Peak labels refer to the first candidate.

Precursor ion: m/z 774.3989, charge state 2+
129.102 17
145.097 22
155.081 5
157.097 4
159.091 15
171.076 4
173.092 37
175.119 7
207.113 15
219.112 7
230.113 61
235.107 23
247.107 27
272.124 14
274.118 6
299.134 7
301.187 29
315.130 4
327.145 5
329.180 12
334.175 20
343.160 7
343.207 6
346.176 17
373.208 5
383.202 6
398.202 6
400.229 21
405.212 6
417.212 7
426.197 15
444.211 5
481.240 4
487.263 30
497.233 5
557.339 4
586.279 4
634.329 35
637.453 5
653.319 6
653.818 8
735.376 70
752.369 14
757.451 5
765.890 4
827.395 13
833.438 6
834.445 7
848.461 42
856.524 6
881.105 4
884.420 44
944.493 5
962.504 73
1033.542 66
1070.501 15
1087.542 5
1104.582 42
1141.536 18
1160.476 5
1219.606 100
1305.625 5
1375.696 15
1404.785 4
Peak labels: y1 +R = 175.119 | y3 +PA = 343.207 | y4 +G = 400.229 | y5 +S = 487.263 | y6 +F = 634.329 | y7 +T = 735.376 | y8 +L = 848.461 | y9 +N = 962.504 | y10 +A = 1033.542 | y11 +A = 1104.582 | y12 +D = 1219.606 | y14 +GV = 1375.696 | b2 +TA = 173.092 | b3 +G = 230.113 | b4 +V = 329.180 | b5 +D = 444.211 | b7 +AA = 586.279 | y4-NH3 = 383.202 | y9-H2O = 944.493 | y11-NH3 = 1087.542 | b2-H2O = 155.081 | b5-H2O = 426.197 | b6-H2O = 497.233 | a2 = 145.097 | a4 = 301.187 | precursor-NH3++ = 765.890 | internal GV-CO = 129.102 | internal GV = 157.097 | internal FS-CO = 207.113 | internal FS = 235.107 | internal GVD = 272.124 | internal AGVD = 343.160
Proposed peptide: TAGVDAANLTFSGPAR 0.99
Modifications: none; Formula: C66H106N20O23; Theoretical neutral mass: 1546.7740 Da; Precursor error: +6.0 ppm; Share of listed intensity explained: 72%; Neutral mass: 1546.783 Da

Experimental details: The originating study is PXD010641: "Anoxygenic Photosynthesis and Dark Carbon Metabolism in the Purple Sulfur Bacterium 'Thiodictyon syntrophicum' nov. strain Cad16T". The sample originates from Candidatus Thiodictyon syntrophicum str. Cad16. Conditions of this sample: strain: Cad16T; genome: GCA_002813775.1; material: cells from in situ dialysis bag culture; medium: autotrophic Pfennig's medium II; setting: Lake Cadagno chemocline, in situ. Peptides were generated by digestion with trypsin. The instrument in this experiment was Q Exactive; ions were fragmented by HCD.